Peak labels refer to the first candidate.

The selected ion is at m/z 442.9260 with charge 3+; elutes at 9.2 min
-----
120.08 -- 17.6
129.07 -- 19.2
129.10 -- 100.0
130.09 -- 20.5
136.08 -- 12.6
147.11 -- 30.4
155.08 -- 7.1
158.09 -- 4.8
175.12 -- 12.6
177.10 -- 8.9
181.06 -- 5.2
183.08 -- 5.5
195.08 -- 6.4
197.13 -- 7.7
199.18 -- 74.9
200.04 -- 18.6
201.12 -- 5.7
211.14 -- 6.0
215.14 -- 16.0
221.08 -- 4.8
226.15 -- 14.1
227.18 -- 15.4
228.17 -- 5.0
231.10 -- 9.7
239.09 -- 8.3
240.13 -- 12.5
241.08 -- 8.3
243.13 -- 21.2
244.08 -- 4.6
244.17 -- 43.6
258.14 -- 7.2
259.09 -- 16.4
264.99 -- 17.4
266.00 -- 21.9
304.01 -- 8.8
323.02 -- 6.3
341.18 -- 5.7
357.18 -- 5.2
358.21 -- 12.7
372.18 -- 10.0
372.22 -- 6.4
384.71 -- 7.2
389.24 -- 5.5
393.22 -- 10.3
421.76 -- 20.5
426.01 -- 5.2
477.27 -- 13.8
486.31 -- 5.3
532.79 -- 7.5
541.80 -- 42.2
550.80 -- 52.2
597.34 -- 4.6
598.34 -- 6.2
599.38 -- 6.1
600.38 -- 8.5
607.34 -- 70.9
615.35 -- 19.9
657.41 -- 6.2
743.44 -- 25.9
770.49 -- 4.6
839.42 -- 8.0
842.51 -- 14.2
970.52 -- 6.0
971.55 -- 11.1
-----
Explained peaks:
* 147.11 = y1
* 244.17 = y2
* 358.21 = y3
* 486.31 = y4
* 615.35 = y5
* 743.44 = y6
* 372.22 = y6++
* 842.51 = y7
* 421.76 = y7++
* 971.55 = y8
* 550.80 = y9++
* 607.34 = y10++
* 227.18 = b2
* 129.10 = y1-H2O
* 130.09 = y1-NH3
* 226.15 = y2-H2O
* 341.18 = y3-NH3
* 597.34 = y5-H2O
* 477.27 = y8-H2O++
* 541.80 = y9-H2O++
* 598.34 = y10-H2O++
* 199.18 = a2
* 215.14 = LE-CO internal
* 228.17 = VK internal
* 231.10 = EE-CO internal
* 240.13 = KE-H2O internal
* 241.08 = EE-H2O internal
* 243.13 = LE internal
* 258.14 = KE internal
* 259.09 = EE internal
* 372.18 = LEE internal
Proposed peptide: LLEEVKEKNPK (99%)
PTMs: none
Chemical formula: C59H103N15O19
Theoretical neutral mass: 1325.7555 Da
Share of listed intensity explained: 71%
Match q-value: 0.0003
Species: Homo sapiens
Neutral mass: 1325.756 Da

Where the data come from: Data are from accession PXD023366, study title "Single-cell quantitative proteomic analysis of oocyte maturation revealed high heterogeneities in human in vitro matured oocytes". The sample derives from Homo sapiens. Single-cell label-free proteomics compared human oocytes at the germinal vesicle (immature) stage with metaphase II oocytes matured in vitro or in vivo, to describe protein changes during maturation and heterogeneity of in vitro matured oocytes. Several oocytes were often taken from the same donor. Enzymatic digestion was performed using trypsin. Mass spectrometer Q Exactive HF, fragmentation HCD.